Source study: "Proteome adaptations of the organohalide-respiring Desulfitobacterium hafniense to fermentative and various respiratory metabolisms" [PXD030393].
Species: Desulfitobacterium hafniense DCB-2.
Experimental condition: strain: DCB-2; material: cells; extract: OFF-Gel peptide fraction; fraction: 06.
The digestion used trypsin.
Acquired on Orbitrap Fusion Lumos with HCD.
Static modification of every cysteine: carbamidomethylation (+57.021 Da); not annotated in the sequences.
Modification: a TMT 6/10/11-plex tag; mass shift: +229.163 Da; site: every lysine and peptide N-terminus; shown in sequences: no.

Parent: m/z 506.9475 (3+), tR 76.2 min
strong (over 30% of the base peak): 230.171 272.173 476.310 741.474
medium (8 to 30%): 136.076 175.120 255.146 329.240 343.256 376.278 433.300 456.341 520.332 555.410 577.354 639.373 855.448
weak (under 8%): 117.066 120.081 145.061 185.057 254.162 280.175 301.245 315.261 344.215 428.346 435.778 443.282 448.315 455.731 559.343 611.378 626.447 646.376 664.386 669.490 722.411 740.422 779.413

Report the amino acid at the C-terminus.
Lysine (K).

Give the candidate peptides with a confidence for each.
VFYTDSGSGK 99%

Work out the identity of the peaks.
117.066 is internal SG-CO | 120.081 is immonium F | 136.076 is immonium Y | 145.061 is internal SG | 230.171 is cleaved tag | 280.175 is y4-H2O²⁺ | 301.245 is a1 | 329.240 is b1 | 376.278 is y1 | 433.300 is y2 | 448.315 is a2 | 476.310 is b2 | 520.332 is y3 | 559.343 is y4-H2O | 577.354 is y4 | 611.378 is a3 | 639.373 is b3 | 646.376 is y5-H2O | 664.386 is y5 | 722.411 is b4-H2O | 740.422 is b4 | 779.413 is y6 | 855.448 is b5